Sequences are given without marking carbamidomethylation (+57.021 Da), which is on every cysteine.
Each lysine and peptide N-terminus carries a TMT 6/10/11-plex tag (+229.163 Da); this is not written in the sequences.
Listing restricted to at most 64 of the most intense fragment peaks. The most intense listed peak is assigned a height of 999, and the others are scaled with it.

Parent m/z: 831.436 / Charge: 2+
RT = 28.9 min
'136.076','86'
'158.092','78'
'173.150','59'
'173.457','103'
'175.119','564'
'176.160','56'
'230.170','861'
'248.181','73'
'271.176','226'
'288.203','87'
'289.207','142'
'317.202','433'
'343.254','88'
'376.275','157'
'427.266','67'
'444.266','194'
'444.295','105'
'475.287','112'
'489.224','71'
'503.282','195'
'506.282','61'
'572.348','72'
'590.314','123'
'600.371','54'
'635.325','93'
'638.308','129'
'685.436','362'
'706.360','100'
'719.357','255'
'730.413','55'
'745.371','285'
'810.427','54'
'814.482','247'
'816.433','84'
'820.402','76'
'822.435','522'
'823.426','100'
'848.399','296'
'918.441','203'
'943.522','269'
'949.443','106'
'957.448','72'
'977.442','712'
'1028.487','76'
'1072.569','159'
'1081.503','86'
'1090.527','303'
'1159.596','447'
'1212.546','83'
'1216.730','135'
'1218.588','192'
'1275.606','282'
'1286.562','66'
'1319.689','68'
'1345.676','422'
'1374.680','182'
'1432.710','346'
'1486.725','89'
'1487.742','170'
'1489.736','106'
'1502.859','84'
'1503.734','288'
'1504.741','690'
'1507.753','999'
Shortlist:
#1 SWSEEELQGVLR | 0.99
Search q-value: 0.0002; Taxon: Homo sapiens; Observed mass: 1660.857 Da; Residues whose order the peaks leave open: none
Explained peaks: 158.092: y1-NH3 | 175.119: y1 | 230.170: cleaved tag | 271.176: y2-NH3 | 288.203: y2 | 289.207: a1 | 317.202: b1 | 427.266: y4-NH3 | 444.295: y4 | 475.287: a2 | 503.282: b2 | 572.348: y5 | 590.314: b3 | 685.436: y6 | 719.357: b4 | 814.482: y7 | 820.402: a5 | 822.435: precursor-H2O++ | 848.399: b5 | 943.522: y8 | 949.443: a6 | 977.442: b6 | 1072.569: y9 | 1090.527: b7 | 1159.596: y10 | 1218.588: b8 | 1275.606: b9 | 1345.676: y11 | 1374.680: b10

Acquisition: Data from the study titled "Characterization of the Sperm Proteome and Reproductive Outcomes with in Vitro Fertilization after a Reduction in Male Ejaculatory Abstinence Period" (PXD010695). Sample source (organism): Homo sapiens. The sample: material: sperm from semen; clinical group: normal. The sample was digested using trypsin. Spectra were acquired by HCD fragmentation; the instrument was Orbitrap Fusion.